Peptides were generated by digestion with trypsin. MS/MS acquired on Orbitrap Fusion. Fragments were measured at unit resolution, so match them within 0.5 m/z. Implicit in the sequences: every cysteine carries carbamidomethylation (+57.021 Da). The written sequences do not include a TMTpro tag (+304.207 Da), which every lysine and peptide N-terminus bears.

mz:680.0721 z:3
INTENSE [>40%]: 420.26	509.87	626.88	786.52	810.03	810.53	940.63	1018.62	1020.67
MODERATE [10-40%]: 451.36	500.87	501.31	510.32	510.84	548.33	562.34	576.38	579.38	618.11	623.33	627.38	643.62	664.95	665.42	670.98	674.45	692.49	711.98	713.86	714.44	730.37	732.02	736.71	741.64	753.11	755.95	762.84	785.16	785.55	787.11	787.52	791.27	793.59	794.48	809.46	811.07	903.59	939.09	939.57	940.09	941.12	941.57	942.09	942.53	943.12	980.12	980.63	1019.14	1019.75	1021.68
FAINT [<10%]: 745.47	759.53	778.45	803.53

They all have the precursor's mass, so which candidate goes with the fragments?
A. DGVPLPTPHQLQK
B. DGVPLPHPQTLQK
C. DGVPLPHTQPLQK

DGVPLPHPQTLQK, choice B. Matched b and y ions per candidate: 11 for A, 17 for B and 15 for C.

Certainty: near certain, 99%
Interpreted peaks: y1 (451.36); y2 (579.38); y3 (692.49); y4 (793.59); y6 (1018.62); y6^2 (509.87); y8^2 (626.88); y10^2 (732.02); y12^2 (810.03); b1 (420.26); b3 (576.38); b5 (786.52); b7 (1020.67); b9^2 (623.33); b11^2 (730.37); y5-H2O (903.59); b7 isotope (1021.68)